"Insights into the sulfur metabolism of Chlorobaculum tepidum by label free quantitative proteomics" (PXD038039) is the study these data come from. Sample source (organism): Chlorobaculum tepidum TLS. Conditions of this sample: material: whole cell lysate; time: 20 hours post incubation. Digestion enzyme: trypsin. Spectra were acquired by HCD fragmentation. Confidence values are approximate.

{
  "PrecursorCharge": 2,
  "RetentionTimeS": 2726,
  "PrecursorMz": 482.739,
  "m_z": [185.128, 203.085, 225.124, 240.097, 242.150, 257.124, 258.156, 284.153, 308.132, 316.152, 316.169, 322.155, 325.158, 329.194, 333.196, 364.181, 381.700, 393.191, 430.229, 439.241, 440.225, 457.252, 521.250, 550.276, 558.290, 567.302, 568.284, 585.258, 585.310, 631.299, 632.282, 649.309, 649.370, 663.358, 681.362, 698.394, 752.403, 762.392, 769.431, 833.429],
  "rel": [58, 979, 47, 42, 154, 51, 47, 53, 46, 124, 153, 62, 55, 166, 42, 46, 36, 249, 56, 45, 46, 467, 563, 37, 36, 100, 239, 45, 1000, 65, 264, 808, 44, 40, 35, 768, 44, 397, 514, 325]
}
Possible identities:
1. MAIQQAM(+15.99)R (very strong)
Modified residues: oxidation on M7; Formula: C38H69N13O12S2; Cleavages seen: 6 of 7; From protein: Small ribosomal subunit protein uS3 (rpsC, Q8KAH8); Location: 138-145; Order not shown by the fragments: M7-R8
Explained peaks: 185.128 int AI, 203.085 b(2), 242.150 int IQ, 257.124 int QQ, 258.156 y(2)-CH4SO, 316.169 b(3), 322.155 y(2), 325.158 y(5)++, 329.194 y(3)-CH4SO, 381.700 y(6)++, 393.191 y(3), 457.252 y(4)-CH4SO, 521.250 y(4), 585.310 y(5)-CH4SO, 632.282 y(5)-NH3, 649.309 y(5), 698.394 y(6)-CH4SO, 762.392 y(6), 769.431 y(7)-CH4SO, 833.429 y(7)